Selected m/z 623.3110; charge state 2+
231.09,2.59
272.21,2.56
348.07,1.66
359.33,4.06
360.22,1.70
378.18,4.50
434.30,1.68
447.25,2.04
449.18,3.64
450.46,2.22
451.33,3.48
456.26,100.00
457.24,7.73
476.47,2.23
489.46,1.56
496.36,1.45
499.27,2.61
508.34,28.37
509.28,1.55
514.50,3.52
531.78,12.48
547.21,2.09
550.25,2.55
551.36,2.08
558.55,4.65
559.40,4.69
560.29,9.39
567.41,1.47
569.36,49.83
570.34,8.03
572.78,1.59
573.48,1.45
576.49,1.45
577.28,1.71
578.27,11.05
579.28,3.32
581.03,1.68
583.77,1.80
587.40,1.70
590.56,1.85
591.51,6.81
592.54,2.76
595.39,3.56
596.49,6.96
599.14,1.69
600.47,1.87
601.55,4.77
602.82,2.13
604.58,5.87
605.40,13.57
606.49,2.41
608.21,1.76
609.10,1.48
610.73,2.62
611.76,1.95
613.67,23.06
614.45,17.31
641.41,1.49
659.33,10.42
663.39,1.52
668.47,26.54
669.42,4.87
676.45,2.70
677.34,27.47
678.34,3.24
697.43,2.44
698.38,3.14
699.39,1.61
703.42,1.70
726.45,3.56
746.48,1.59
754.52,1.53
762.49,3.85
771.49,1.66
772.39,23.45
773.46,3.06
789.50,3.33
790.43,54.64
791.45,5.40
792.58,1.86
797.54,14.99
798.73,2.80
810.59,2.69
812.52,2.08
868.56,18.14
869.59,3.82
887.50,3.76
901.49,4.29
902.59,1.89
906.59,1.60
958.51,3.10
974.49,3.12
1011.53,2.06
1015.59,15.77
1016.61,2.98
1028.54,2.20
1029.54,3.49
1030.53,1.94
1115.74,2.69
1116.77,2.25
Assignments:
- y2 +PR, 272.21
- y3 +S, 359.33
- y4 +P, 456.26
- y5 +L, 569.36
- y6 +V, 668.47
- y7 +E, 797.54
- y8 +A, 868.56
- y9 +M[+15.9949], 1015.59
- y9²⁺, 508.34
- b2 +TQ[+0.9840], 231.09
- b3 +M[+15.9949], 378.18
- b4 +A, 449.18
- b5 +E, 578.27
- b6 +V, 677.34
- b7 +L, 790.43
- b8 +P, 887.50
- b9 +S, 974.49
- b5-H2O, 560.29
- b6-H2O, 659.33
- b7-H2O, 772.39
- a5, 550.25
- y4 M+1, 457.24
- y5 M+1, 570.34
- b5 M+1, 579.28
- y6 M+1, 669.42
- b6 M+1, 678.34
- b7 M+1, 791.45
- y7 M+1, 798.73
- y9 M+1, 1016.61
Peptide candidates:
1. TQ[+0.9840]M[+15.9949]AEVLPSPR (near certain)
Mods: deamidation on Q2 and oxidation on M3
Monoisotopic mass: 1244.6071 Da
Precursor mass error: +0.3 ppm
Explained intensity: 66%
Cleavages seen: 8 of 10
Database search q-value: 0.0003
Protein: DNA topoisomerase 2-alpha (TOP2A, P11388)
Organism: Homo sapiens
Observed mass: 1244.607 Da

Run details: Material from Homo sapiens was analysed. Recorded for this sample: strain: HEK293T; material: cells; treatment: bait: MALAT1-targeting guide RNA; method: CARPID proximity labelling, LC-MS/MS. Digestion of the proteins employed trypsin. Fragment tolerance: 0.5 m/z.